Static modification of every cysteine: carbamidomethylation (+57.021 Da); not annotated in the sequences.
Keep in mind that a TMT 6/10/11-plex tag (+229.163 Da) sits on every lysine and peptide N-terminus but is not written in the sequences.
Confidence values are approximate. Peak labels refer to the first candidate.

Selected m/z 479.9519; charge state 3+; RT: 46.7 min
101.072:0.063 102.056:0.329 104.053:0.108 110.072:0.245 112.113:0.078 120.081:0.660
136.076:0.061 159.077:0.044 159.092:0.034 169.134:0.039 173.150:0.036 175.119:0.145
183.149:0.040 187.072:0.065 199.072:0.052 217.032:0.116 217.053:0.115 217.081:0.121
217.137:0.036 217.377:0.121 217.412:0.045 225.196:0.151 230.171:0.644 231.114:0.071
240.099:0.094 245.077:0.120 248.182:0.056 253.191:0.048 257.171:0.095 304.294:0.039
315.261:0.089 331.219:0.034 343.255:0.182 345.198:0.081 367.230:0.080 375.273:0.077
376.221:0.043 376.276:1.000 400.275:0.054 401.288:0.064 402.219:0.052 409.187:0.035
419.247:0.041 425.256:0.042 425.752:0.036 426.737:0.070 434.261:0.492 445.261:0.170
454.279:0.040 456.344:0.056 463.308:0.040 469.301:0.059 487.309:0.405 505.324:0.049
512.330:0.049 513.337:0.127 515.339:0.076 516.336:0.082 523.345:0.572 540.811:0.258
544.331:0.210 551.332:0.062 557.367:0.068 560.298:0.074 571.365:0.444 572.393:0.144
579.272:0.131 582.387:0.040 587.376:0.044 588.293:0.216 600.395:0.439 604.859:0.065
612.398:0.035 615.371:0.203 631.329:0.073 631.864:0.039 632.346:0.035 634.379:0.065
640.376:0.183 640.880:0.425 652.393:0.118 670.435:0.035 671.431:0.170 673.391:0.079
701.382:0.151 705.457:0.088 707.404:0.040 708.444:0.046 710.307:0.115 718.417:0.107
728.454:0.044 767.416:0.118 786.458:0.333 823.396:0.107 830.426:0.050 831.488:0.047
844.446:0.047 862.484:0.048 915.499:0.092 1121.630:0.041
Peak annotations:
| m/z | ion |
|---|---|
| 376.276 | y1 |
| 523.345 | y2 |
| 652.393 | y3 |
| 767.416 | y4 |
| 343.255 | b1 |
| 400.275 | b2 |
| 487.309 | b3 |
| 600.395 | b4 |
| 671.431 | b5 |
| 786.458 | b6 |
| 915.499 | b7 |
| 634.379 | y3-H2O |
| 469.301 | b3-H2O |
| 582.387 | b4-H2O |
| 315.261 | a1 |
| 102.056 | imm E |
| 120.081 | imm F |
| 230.171 | intact tag |
Sequence: LGSLADEFK
Reliability: 99%
Elemental formula: C60[13C]8H110N12[15N]2O19
Calculated mass: 1436.8281 Da
Precursor error: +4.0 ppm
Intensity explained: 41%
Bond coverage: 8 of 8

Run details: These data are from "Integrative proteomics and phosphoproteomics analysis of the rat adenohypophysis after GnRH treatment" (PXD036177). The sample derives from Rattus norvegicus. Recorded for this sample: material: adenohypophysis; multiplexed conditions: negative control and GnRH (gonadorelin) treated. The protease here was trypsin. Peptides were fragmented with HCD and the spectra were recorded on Q Exactive HF.